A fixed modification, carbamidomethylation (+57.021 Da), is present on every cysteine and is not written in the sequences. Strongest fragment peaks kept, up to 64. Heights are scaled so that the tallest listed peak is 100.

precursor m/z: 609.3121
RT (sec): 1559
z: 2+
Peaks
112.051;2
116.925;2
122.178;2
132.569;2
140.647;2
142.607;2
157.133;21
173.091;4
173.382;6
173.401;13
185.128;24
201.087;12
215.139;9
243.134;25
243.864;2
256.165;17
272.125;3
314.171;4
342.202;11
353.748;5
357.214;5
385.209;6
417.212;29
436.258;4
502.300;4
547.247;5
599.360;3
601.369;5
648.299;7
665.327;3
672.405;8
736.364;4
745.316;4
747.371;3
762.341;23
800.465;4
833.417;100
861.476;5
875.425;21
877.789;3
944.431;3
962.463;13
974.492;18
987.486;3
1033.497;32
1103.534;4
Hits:
- ALAEPANDAAFK (secure, 99%)
Formula: C54H84N14O18 | Matched intensity: 59% | Bonds covered: 6 of 11 | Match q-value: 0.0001 | Protein match: Hyaluronan synthase (hyaD1, A0A0D8FVD0) | Taxon: Ferrimicrobium acidiphilum
Ions assigned:
157.133 → a2
173.091 → AE-CO internal
185.128 → b2
201.087 → AE internal
256.165 → b3
314.171 → LAE internal
357.214 → a4
385.209 → b4
417.212 → y8^2+
436.258 → y4
648.299 → y6-NH3
665.327 → y6
736.364 → y7
833.417 → y8
962.463 → y9
1033.497 → y10
Likely co-fragmented peptide: SDSQQAVDVLR (2+, m/z 609.31): y4 502.300, y5 601.369, y6 672.405, y7 800.465

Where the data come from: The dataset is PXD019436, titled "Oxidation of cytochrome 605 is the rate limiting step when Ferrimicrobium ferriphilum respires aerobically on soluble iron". Taxonomy: Ferrimicrobium acidiphilum DSM 19497. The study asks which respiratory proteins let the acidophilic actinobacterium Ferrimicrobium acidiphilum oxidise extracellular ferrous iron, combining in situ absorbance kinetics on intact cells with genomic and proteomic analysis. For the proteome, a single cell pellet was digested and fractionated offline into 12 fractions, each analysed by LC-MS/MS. Conditions of this sample: run type: fraction series; strain: DSM 19497; material: cells; fraction: basic reverse phase fraction 04. Peptides were produced with trypsin as the protease. Precursors were fragmented using HCD; instrument: Orbitrap Fusion.